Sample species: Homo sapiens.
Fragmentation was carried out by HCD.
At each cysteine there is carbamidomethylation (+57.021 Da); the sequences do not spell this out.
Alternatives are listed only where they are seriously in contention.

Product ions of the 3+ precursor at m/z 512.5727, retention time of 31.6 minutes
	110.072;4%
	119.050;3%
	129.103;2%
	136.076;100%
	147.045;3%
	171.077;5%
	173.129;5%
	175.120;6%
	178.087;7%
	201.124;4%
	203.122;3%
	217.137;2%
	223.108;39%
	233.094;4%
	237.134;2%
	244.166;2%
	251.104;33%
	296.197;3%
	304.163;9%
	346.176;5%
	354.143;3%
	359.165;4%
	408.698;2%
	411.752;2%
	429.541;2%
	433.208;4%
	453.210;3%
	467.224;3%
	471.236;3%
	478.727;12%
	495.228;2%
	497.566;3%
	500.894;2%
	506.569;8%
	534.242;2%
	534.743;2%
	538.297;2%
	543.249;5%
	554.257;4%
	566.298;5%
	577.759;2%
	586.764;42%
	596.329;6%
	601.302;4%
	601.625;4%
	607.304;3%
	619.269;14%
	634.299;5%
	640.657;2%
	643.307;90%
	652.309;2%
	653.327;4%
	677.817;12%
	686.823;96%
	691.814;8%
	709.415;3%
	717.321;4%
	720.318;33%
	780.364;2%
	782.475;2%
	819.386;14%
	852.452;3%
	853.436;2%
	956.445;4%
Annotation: y1 175.120, y2 304.163, y3 433.208, y5 619.269, y6 720.318, y7 819.386, y8 956.445, y8++ 478.727, y9++ 543.249, y10++ 586.764, y11++ 643.307, y12++ 686.823, b2 251.104, b6 717.321, b6++ 359.165, b7++ 408.698, y9-H2O++ 534.242, y10-H2O++ 577.759, y11-H2O++ 634.299, y12-H2O++ 677.817, b2-H2O 233.094, b3-H2O 346.176, a2 223.108, p-H2O+++ 506.569, internal SL-CO 173.129, internal SL 201.124, internal HV 237.134, internal SEH 354.143, internal SEHV 453.210, internal LSEH 467.224, imm(H) 110.072, imm(Y) 136.076, y9-H2O++ iso1 534.743
Sequence: YSLSEHVTGEEER
Chance of being right: 99%
Competing matches: none in contention
Mods: none
Calculated monoisotopic mass: 1534.6900 Da
Precursor error: +4.1 ppm
Share of listed intensity explained: 85%
Organism: Homo sapiens
Residues the ladder does not order: G9-E10